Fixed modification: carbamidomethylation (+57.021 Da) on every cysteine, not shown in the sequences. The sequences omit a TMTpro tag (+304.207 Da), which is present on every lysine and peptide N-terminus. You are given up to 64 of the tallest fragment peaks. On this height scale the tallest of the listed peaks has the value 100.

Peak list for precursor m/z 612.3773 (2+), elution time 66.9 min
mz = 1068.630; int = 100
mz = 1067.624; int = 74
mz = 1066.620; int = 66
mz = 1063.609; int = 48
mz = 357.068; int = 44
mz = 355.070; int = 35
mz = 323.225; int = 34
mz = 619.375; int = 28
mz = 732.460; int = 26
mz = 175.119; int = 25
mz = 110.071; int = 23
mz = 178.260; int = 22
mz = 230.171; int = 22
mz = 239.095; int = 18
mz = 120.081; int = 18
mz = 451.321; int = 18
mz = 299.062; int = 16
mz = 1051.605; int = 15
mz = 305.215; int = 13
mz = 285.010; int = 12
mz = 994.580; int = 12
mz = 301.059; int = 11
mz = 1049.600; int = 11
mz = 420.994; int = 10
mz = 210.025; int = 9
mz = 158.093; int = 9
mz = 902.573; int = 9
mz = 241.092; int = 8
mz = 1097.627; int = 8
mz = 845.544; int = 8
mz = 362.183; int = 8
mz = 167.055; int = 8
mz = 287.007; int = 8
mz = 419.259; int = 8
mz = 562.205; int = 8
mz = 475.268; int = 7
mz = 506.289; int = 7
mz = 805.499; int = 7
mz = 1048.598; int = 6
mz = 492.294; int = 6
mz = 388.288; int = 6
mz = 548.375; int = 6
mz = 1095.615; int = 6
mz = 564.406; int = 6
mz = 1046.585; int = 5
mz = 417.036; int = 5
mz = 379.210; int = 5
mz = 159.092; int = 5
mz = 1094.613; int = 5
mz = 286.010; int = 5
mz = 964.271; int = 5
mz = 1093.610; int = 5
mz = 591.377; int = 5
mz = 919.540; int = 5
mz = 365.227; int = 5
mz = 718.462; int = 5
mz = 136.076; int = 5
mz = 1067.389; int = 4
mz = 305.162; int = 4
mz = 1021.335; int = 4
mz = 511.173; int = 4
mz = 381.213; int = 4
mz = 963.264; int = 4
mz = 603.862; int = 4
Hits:
- NSLILGFR (prob. 0.99)
PTMs: only the fixed ones
Chemical formula: C50[13C]7H95N13[15N]2O14
Mass error: +3.4 ppm
Share of listed intensity explained: 21%
Bonds covered: 7 of 7
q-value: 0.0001
Taxon: Mus musculus
Order not shown by the fragments: none
Interpreted peaks: 619.375 (b3), 732.460 (b4), 175.119 (y1), 120.081 (imm F), 305.215 (cleaved tag), 158.093 (y1-NH3), 902.573 (b6), 845.544 (b5), 362.183 (y3-NH3), 419.259 (b1), 475.268 (y4-NH3), 506.289 (b2), 805.499 (y7), 492.294 (y4), 379.210 (y3), 591.377 (a3), 718.462 (y6), 305.162 (y2-NH3), 603.862 (p-NH3++)

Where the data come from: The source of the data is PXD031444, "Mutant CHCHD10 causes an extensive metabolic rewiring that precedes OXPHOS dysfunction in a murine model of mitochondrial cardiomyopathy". Taxonomy: Mus musculus. Recorded for this sample: material: heart. Proteolysis was carried out with trypsin. Peptides were fragmented with HCD and the spectra were recorded on Orbitrap Fusion Lumos.